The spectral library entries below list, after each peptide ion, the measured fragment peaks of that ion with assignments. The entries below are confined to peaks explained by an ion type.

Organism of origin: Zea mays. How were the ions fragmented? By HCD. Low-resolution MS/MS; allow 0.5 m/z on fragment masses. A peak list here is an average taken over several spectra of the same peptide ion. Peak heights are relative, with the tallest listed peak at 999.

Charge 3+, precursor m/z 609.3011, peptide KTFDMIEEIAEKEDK
262.06 265 y2 | 492.14 274 b4 | 623.24 458 b5 | 624.20 233 b5 iso1
648.23 351 y5 | 719.28 999 y6 | 720.27 412 y6 iso1 | 736.34 310 b6
832.34 388 y7 | 833.38 207 y7 iso1 | 865.40 262 b7 | 961.39 294 y8
1090.47 424 y9
Estimated confidence: firm, 99%

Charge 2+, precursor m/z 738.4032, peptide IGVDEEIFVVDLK
171.11 605 b2 | 474.35 542 y4 | 514.36 81 b5 | 573.45 390 y5
720.52 999 y6 | 721.52 258 y6 iso1 | 729.51 76 precursor-H2O++ | 833.61 655 y7
834.58 189 y7 iso1 | 962.64 542 y8 | 963.67 184 y8 iso1 | 1091.69 376 y9
1206.69 866 y10 | 1207.69 395 y10 iso1 | 1362.78 504 y12 | 1363.81 237 y12 iso1
Estimated confidence: firm, 99%

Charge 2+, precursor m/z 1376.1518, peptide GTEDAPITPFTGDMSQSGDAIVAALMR
175.14 235 y1 | 385.25 259 b4-H2O | 403.38 232 b4 | 456.32 356 b5-H2O
474.26 260 b5 | 490.30 403 y4 | 561.35 646 y5 | 660.47 580 y6
684.47 232 b7 | 767.35 240 b8-H2O | 844.59 999 y8 | 845.59 313 y8 iso1
983.90 271 y19++ | 1016.57 412 y10 | 1017.64 235 y10 iso1 | 1034.77 637 y20++
1103.80 455 y11 | 1139.92 569 y22++ | 1318.82 503 y13 | 1319.81 378 y13 iso1
1449.84 519 y14 | 1450.75 325 y14 iso1 | 1621.92 455 y16 | 1622.86 351 y16 iso1
1722.97 251 y17 | 1724.01 240 y17 iso1 | 1966.83 857 y19 | 1967.82 933 y19 iso1
Estimated confidence: firm, 99%

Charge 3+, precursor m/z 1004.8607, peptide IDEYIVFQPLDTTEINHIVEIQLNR
135.95 298 imm(Y) | 175.14 271 y1 | 229.17 552 b2 | 358.20 775 b3
521.31 999 b4 | 522.35 304 b4 iso1 | 530.37 473 y4 | 634.41 258 b5
643.46 338 y5 | 772.51 478 y6 | 840.78 389 y14++ | 871.59 743 y7
872.59 343 y7 iso1 | 984.75 445 y8 | 1121.70 405 y9 | 1122.82 266 y9 iso1
1140.93 784 y19++ | 1190.51 809 y20++ | 1235.73 739 y10 | 1236.74 445 y10 iso1
1246.96 275 y21++ | 1348.83 384 y11 | 1349.91 293 y11 iso1
Estimated confidence: firm, 99%

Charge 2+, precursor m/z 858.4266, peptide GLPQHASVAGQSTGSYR
175.13 95 y1 | 533.29 81 b5 | 576.23 85 a6 | 604.27 148 b6
651.73 67 y13-H2O++ | 660.73 267 y13++ | 670.23 69 y6 | 691.29 77 b7
764.20 79 y15-H2O++ | 771.31 63 b16++ | 773.47 999 y15++ | 830.28 303 y16++
849.50 104 precursor-H2O++ | 855.36 272 y8 | 856.26 67 y8 iso1 | 926.35 353 y9
927.39 129 y9 iso1 | 1025.45 152 y10 | 1026.40 65 y10 iso1 | 1112.49 547 y11
1113.49 206 y11 iso1 | 1183.46 596 y12 | 1184.47 237 y12 iso1 | 1320.57 276 y13
1321.61 147 y13 iso1 | 1448.69 66 y14
Estimated confidence: firm, 99%